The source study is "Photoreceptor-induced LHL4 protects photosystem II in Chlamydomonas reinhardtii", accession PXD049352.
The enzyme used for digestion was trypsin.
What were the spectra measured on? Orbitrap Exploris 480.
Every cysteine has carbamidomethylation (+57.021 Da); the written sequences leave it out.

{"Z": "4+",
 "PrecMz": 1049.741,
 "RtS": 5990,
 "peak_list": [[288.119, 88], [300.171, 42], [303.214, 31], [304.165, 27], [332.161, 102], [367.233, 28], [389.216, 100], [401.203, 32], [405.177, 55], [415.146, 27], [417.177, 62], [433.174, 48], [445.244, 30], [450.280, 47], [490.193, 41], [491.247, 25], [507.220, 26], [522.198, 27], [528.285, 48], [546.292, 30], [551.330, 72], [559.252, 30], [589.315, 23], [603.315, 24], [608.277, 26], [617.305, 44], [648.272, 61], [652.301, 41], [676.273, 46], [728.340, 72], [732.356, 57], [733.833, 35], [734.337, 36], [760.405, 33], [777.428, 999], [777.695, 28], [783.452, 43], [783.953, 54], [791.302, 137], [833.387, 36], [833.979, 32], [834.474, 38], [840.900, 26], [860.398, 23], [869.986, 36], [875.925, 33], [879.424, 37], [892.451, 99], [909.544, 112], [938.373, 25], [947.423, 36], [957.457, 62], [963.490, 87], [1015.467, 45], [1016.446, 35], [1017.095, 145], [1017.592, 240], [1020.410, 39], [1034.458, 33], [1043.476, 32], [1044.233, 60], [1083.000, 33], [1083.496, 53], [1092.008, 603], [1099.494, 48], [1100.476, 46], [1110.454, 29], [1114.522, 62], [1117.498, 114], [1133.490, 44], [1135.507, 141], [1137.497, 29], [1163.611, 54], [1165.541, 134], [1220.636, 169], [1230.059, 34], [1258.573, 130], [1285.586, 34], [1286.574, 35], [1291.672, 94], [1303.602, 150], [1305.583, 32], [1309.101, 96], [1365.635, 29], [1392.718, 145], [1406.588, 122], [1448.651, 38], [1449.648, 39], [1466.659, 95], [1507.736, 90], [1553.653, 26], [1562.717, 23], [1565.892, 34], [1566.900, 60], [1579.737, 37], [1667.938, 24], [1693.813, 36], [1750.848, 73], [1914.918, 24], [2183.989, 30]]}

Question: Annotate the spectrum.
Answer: int TGE at 288.119, b_2 at 300.171, y_2 at 303.214, int PAY at 332.161, y_6++ at 389.216, int LTGE at 401.203, int GPYS at 405.177, int FPGD at 417.177, int PGDY at 433.174, int PAYL at 445.244, y_3 at 450.280, int PGDYG at 490.193, int DYGW at 522.198, int PAYLT at 546.292, y_4 at 551.330, a_5 at 589.315, int PETFK at 603.315, b_5 at 617.305, int PGDYGW at 676.273, y_20+++ at 728.340, y_6-NH3 at 760.405, y_6 at 777.428, b_7 at 833.387, y_16++ at 875.925, y_7 at 892.451, b_8 at 947.423, y_17++ at 957.457, y_8 at 963.490, b_9-H2O at 1016.446, b_9 at 1034.458, y_19++ at 1043.476, y_20-H2O++ at 1083.000, y_20-NH3++ at 1083.496, y_20++ at 1092.008, b_10-H2O at 1117.498, b_10 at 1135.507, y_10 at 1163.611, y_21++ at 1165.541, y_11 at 1220.636, y_22++ at 1230.059, y_23++ at 1258.573, b_12-H2O at 1285.586, b_12-NH3 at 1286.574, y_12 at 1291.672, b_12 at 1303.602, y_24++ at 1309.101, y_25++ at 1365.635, y_13 at 1392.718, b_13-H2O at 1448.651, b_13-NH3 at 1449.648, b_13 at 1466.659, y_14 at 1507.736, b_14-NH3 at 1562.717, b_14 at 1579.737, y_15 at 1693.813, y_16 at 1750.848

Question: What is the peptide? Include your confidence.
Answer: WLGPYSENSTPAYLTGEFPGDYGWDTAGLSADPETFKR
P(correct): 90%
Alternatives: none close

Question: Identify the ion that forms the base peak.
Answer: You are looking at y_6 at m/z 777.428, which corresponds to the last 6 residues (PETFKR), charge 1+.